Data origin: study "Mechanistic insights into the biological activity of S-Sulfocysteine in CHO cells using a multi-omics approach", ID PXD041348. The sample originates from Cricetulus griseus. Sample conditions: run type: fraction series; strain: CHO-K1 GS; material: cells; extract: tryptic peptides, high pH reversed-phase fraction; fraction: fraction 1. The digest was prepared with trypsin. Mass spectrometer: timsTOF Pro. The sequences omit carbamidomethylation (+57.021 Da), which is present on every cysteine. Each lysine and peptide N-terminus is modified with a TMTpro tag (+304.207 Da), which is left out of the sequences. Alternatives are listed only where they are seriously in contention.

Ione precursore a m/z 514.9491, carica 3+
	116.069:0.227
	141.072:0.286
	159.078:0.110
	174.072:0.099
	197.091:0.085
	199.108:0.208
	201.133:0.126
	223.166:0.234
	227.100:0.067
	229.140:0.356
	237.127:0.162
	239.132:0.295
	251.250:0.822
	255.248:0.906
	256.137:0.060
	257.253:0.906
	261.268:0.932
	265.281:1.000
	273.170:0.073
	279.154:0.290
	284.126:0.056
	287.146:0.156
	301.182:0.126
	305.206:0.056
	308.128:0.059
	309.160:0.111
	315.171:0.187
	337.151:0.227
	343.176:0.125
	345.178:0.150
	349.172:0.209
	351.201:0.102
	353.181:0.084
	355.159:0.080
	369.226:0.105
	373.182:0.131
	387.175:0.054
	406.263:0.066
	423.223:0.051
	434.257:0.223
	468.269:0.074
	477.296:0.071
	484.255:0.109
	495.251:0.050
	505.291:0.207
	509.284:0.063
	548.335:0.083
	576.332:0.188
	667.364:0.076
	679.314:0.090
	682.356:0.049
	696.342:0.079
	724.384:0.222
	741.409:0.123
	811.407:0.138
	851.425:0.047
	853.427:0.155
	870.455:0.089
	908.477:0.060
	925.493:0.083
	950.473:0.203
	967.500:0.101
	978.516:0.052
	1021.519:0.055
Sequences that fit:
#1 EAAPEGAQGRPR (0.90)
Elemental formula: C58[13C]7H108N20[15N]2O21
Explained intensity: 17%
Protein's organism: Cricetulus griseus
Order not fixed by the main ion series: G6-R12
Marked peaks:
	116.069:0.227 (unassigned)
	141.072:0.286 (unassigned)
	159.078:0.110 (unassigned)
	174.072:0.099 (unassigned)
	197.091:0.085 (unassigned)
	199.108:0.208 (unassigned)
	201.133:0.126 (unassigned)
	223.166:0.234 (unassigned)
	227.100:0.067 (unassigned)
	229.140:0.356 (unassigned)
	237.127:0.162 (unassigned)
	239.132:0.295 (unassigned)
	251.250:0.822 (unassigned)
	255.248:0.906 (unassigned)
	256.137:0.060 (unassigned)
	257.253:0.906 (unassigned)
	261.268:0.932 (unassigned)
	265.281:1.000 (unassigned)
	273.170:0.073 (unassigned)
	279.154:0.290 (unassigned)
	284.126:0.056 (unassigned)
	287.146:0.156 (unassigned)
	301.182:0.126 (unassigned)
	305.206:0.056 (unassigned)
	308.128:0.059 (unassigned)
	309.160:0.111 (unassigned)
	315.171:0.187 (unassigned)
	337.151:0.227 (unassigned)
	343.176:0.125 (unassigned)
	345.178:0.150 (unassigned)
	349.172:0.209 (unassigned)
	351.201:0.102 (unassigned)
	353.181:0.084 (unassigned)
	355.159:0.080 (unassigned)
	369.226:0.105 (unassigned)
	373.182:0.131 (unassigned)
	387.175:0.054 (unassigned)
	406.263:0.066 (a1)
	423.223:0.051 (unassigned)
	434.257:0.223 (b1)
	468.269:0.074 (y4-NH3)
	477.296:0.071 (a2)
	484.255:0.109 (y9²⁺)
	495.251:0.050 (unassigned)
	505.291:0.207 (b2)
	509.284:0.063 (unassigned)
	548.335:0.083 (a3)
	576.332:0.188 (b3)
	667.364:0.076 (y6-NH3)
	679.314:0.090 (unassigned)
	682.356:0.049 (unassigned)
	696.342:0.079 (unassigned)
	724.384:0.222 (y7-NH3)
	741.409:0.123 (y7)
	811.407:0.138 (unassigned)
	851.425:0.047 (unassigned)
	853.427:0.155 (y8-NH3)
	870.455:0.089 (y8)
	908.477:0.060 (unassigned)
	925.493:0.083 (unassigned)
	950.473:0.203 (y9-NH3)
	967.500:0.101 (y9)
	978.516:0.052 (unassigned)
	1021.519:0.055 (y10-NH3)